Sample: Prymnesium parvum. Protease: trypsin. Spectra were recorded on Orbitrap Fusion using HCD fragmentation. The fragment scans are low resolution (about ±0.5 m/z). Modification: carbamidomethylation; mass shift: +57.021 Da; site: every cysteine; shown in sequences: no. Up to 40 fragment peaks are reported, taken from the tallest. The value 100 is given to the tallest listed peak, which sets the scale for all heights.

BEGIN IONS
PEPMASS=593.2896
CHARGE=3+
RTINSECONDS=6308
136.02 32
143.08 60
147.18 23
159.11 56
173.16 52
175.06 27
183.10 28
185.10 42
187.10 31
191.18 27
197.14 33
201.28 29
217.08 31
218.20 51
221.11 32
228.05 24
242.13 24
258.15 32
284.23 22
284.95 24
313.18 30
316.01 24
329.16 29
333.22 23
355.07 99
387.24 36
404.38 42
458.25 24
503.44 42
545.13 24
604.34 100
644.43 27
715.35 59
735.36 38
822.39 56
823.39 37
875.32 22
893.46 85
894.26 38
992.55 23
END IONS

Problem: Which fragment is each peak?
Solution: 147.18 y1 +K, 218.20 y2 +A, 333.22 y3 +D, 404.38 y4 +A, 503.44 y5 +V, 604.34 y6 +T, 735.36 y7 +M, 822.39 y8 +S, 893.46 y9 +A, 992.55 y10 +V, 143.08 b2 +AA, 242.13 b3 +V, 329.16 b4 +S, 458.25 b5 +E, 715.35 b8 +AAD, 823.39 y8 isotope, 894.26 y9 isotope

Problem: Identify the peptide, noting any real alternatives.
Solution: AAVSEAADAVASMTVADAK
Posterior probability: 99%

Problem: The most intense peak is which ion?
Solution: The identity of the m/z 604.34 peak is y6: the last 6 residues (TVADAK), charge 1+.

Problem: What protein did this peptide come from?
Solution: RRM domain-containing protein (AB1Y20_011505, A0AB34IIF3), residues 182 to 200.

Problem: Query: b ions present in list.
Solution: b2, b3, b4, b5 and b8.

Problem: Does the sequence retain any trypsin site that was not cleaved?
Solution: None were missed.